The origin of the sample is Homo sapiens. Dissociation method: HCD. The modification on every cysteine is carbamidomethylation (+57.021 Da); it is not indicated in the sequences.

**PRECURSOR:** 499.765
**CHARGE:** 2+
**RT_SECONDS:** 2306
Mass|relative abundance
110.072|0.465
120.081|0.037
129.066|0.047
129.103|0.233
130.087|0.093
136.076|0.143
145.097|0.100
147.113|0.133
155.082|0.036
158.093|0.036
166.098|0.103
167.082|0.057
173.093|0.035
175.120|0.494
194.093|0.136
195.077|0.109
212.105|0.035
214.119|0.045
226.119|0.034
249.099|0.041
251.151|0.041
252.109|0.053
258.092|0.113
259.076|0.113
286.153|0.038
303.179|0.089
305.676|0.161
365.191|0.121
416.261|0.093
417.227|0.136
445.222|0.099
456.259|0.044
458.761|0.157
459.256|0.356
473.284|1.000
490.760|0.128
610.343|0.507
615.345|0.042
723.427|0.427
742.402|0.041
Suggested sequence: QM(+15.99)LHGLQR, firm
Taxon: Homo sapiens; Measured neutral mass: 997.515 Da
Explained peaks: y4 = 473.284, y5 = 610.343, y1 = 175.120, immonium H = 110.072, y6 = 723.427, y5++ = 305.676, parent-H2O++ = 490.760, b2-NH3 = 259.076, b2-H2O = 258.092, y3 = 416.261, y2 = 303.179, y4-NH3 = 456.259, LH internal = 251.151, y2-NH3 = 286.153, y1-NH3 = 158.093, b2-CH4SO = 212.105